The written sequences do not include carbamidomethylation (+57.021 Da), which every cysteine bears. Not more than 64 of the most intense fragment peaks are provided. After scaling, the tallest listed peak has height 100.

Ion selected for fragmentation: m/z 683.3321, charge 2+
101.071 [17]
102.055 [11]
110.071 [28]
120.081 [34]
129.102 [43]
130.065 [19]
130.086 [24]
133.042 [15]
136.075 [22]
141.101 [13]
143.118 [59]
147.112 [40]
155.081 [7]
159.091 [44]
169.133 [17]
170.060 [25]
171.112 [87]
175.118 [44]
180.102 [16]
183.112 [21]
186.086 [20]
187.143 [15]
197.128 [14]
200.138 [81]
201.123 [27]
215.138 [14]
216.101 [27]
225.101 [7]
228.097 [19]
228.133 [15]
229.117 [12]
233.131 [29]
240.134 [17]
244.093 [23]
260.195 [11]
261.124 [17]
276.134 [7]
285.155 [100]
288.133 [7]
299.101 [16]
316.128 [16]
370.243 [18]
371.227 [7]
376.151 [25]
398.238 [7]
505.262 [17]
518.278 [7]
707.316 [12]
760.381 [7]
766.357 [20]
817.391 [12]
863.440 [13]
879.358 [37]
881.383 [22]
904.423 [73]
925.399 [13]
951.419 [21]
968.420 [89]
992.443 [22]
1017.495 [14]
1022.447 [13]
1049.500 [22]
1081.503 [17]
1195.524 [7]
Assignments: [(147.112, "y1 +K"), (260.195, "y2 +L"), (518.278, "y4 +EE"), (766.357, "y6 +TM(ox)"), (881.383, "y7 +D"), (968.420, "y8 +S"), (1081.503, "y9 +I"), (171.112, "b2 +VA"), (285.155, "b3 +N"), (398.238, "b4 +I"), (129.102, "y1-H2O"), (130.086, "y1-NH3"), (371.227, "y3-H2O"), (817.391, "y7-CH4SO"), (904.423, "y8-CH4SO"), (143.118, "a2"), (370.243, "a4"), (102.055, "E immonium")]
Potential peptides: {"VANISDTM(ox)EELK": "99%"}
PTMs: oxidation on M8
Calculated mass: 1364.6493 Da
Matched intensity: 41%
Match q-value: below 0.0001
Species: Phaeocystis antarctica
Residues whose order the peaks leave open: V1-A2, T7-M8

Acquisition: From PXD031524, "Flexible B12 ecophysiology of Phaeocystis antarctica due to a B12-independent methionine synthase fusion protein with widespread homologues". Sample organism: Phaeocystis antarctica. Digestion protease: trypsin. These spectra were measured on Q Exactive.